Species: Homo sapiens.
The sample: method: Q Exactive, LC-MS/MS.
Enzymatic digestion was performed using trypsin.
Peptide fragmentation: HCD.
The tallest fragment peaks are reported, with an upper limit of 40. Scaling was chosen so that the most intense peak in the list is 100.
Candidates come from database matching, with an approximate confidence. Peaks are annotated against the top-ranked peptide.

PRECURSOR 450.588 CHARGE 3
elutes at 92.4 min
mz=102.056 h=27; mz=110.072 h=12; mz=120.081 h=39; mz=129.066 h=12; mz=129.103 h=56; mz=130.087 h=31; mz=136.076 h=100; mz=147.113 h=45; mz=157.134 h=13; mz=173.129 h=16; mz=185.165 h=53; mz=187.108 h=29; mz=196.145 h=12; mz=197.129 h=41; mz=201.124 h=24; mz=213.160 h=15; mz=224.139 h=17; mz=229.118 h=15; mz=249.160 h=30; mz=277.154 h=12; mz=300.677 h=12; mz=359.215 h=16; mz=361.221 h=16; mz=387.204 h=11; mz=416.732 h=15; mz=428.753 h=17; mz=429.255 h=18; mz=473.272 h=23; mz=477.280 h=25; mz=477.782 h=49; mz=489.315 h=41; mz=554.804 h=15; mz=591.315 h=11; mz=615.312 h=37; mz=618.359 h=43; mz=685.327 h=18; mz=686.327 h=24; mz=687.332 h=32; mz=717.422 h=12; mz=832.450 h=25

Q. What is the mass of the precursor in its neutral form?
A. From (m/z − 1.00728) × 3 we get 1348.742 Da.

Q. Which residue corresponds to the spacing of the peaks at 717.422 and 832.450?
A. With a residue mass of 115.027, aspartate (D) matches the gap of 115.028.

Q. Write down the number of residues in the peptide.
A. It contains 11 residues.

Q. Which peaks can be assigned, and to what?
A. 147.113 [y1]; 489.315 [y4]; 618.359 [y5]; 717.422 [y6]; 359.215 [y6++]; 832.450 [y7]; 416.732 [y7++]; 473.272 [y8++]; 554.804 [y9++]; 129.103 [y1-H2O]; 130.087 [y1-NH3]; 300.677 [y5-H2O++]; 224.139 [b2-H2O]; 387.204 [b3-H2O]; 615.312 [b5-H2O]; 187.108 [int. SV]; 201.124 [int. LD-CO]; 229.118 [int. LD]; 249.160 [int. LY-CO]; 277.154 [int. LY]; 102.056 [immonium E]; 136.076 [immonium Y]

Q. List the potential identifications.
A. QLYLDVESVRK [0.99]